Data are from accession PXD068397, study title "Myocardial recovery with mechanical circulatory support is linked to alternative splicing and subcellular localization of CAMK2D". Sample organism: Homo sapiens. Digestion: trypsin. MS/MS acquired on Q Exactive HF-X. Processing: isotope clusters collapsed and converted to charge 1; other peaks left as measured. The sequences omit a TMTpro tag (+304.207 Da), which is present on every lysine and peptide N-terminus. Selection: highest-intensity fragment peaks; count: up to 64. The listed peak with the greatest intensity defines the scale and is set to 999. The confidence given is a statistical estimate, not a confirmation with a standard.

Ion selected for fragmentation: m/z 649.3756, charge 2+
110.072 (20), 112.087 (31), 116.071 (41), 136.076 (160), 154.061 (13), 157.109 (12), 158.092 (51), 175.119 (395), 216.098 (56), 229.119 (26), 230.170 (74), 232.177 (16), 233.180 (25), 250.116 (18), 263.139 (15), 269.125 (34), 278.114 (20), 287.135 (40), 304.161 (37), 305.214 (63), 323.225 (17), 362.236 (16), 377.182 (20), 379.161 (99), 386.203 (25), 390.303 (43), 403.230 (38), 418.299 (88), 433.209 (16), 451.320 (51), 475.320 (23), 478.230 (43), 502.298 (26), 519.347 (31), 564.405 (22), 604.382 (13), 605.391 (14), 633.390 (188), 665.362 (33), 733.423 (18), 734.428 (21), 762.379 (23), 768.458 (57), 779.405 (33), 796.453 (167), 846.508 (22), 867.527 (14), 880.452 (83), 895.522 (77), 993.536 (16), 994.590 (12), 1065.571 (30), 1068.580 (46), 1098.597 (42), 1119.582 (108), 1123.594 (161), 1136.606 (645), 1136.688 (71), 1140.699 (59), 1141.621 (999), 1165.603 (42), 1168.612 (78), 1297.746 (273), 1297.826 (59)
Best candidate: ITNYVVER (99%)
Modifications: only the fixed ones; Calculated monoisotopic mass: 1296.7362 Da; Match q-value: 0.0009; Protein match: Titin (TTN, Q8WZ42); Species: Homo sapiens
Labelled peaks: 112.087 [imm(R-17)] | 136.076 [imm(Y)] | 157.109 [y1-18] | 158.092 [y1-17] | 175.119 [y1] | 287.135 [y2-17] | 304.161 [y2] | 305.214 [cleaved tag] | 377.182 [internal NYV] | 379.161 [internal TNY] | 386.203 [y3-17] | 390.303 [a1] | 403.230 [y3] | 418.299 [b1] | 478.230 [internal TNYV] | 502.298 [y4] | 519.347 [b2] | 605.391 [a3] | 633.390 [b3] | 665.362 [y5] | 762.379 [y6-17] | 768.458 [a4] | 779.405 [y6] | 796.453 [b4] | 867.527 [a5] | 880.452 [y7] | 895.522 [b5] | 994.590 [b6] | 1297.746 [precursor]